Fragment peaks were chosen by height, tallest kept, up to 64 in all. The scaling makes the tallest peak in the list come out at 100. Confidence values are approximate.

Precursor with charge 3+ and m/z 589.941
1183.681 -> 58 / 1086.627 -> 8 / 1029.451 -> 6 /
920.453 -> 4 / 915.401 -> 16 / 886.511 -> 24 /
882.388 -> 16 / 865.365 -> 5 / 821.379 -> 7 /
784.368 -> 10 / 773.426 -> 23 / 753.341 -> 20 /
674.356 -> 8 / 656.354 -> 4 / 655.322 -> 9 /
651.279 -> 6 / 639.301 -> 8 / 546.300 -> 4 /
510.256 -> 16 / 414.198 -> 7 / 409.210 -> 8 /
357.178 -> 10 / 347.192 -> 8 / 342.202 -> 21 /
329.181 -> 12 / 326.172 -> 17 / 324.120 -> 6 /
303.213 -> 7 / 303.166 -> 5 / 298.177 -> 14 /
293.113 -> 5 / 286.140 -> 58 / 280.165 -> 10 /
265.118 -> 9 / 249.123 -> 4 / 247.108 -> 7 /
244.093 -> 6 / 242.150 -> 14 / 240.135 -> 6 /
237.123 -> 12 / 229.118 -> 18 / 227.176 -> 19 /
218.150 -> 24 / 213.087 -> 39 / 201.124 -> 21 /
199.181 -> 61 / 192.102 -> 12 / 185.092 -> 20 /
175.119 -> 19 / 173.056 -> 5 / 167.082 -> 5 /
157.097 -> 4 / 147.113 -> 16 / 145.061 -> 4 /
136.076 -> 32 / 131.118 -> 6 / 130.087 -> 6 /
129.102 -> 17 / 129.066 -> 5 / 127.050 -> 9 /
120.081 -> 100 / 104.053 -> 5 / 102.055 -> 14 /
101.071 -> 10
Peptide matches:
  GDIQPDLFENEYEAK (confidence 99%)
PTMs: none
Calculated monoisotopic mass: 1766.7999 Da
Share of listed intensity explained: 45%
Neutral mass: 1766.801 Da
Labelled peaks:
ion	m/z
Imm-Q	101.07
Imm-E	102.06
Imm-F	120.08
y1-18	129.10
y1-17	130.09
Imm-Y	136.08
a2	145.06
y1	147.11
b2	173.06
y2-17	201.12
y2	218.15
b3	286.14
internal-PDL	326.17
y3-18	329.18
y3	347.19
internal-DIQ	357.18
b4	414.20
y4	510.26
y5	639.30
y6	753.34
y7-17	865.37
y7	882.39
y8	1029.45

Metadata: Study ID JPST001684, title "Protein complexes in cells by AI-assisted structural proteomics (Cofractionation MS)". Material from Bacillus subtilis subsp. subtilis str. 168 was analysed. The sample: strain: 168. The digest was prepared with trypsin. The spectra were recorded on Q Exactive.